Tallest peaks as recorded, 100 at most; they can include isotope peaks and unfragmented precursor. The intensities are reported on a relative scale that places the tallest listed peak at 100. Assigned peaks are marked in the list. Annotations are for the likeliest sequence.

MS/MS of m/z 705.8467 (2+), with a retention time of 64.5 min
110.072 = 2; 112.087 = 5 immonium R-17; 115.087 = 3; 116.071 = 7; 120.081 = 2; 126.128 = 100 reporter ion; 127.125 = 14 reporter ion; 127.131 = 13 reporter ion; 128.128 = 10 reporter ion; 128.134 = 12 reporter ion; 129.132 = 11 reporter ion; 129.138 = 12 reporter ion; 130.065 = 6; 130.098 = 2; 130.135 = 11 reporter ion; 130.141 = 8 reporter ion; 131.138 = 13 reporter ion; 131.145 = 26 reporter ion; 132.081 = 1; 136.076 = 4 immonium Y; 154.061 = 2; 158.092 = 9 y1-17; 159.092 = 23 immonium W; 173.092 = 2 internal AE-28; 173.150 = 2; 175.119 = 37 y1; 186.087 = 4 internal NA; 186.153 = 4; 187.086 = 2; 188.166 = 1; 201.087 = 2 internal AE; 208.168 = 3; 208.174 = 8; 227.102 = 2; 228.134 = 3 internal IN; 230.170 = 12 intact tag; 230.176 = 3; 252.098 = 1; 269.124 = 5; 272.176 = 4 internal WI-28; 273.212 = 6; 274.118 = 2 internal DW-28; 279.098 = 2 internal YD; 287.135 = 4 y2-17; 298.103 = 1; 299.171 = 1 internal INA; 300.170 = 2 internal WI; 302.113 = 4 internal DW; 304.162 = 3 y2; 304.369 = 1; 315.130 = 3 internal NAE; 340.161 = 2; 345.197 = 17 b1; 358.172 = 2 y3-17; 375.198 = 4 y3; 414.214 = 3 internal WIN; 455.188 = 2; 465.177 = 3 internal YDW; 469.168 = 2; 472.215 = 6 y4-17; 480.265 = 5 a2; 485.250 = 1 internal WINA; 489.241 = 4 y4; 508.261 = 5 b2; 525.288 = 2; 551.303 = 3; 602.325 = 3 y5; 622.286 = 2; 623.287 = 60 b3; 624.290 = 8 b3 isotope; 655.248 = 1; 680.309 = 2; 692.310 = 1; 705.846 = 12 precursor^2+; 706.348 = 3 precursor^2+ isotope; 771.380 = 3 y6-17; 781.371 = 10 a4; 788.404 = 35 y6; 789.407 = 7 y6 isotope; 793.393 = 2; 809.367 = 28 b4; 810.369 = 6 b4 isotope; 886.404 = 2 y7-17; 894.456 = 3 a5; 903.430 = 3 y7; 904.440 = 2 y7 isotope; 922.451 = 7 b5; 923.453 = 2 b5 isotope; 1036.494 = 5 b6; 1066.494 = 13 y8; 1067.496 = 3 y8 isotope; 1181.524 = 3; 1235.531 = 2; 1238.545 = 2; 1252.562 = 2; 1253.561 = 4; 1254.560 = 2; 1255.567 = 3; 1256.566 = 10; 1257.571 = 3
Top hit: (tmt)-DYDWINAER [0.99]
PTMs: a TMT 6/10/11-plex tag on the N-terminus | Monoisotopic mass: 1409.6778 Da | Precursor mass error: +0.7 ppm | Intensity explained: 84% | From protein: Structural maintenance of chromosomes protein 2 (SMC2, O95347) | Location: 937-945 | Taxon: Homo sapiens | Observed mass: 1409.679 Da

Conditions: Source species: Homo sapiens. Sample conditions: run type: fraction series; material: cells; fraction: 2. The proteins were cleaved with trypsin. Instrument: Q Exactive HF (fragmentation by HCD).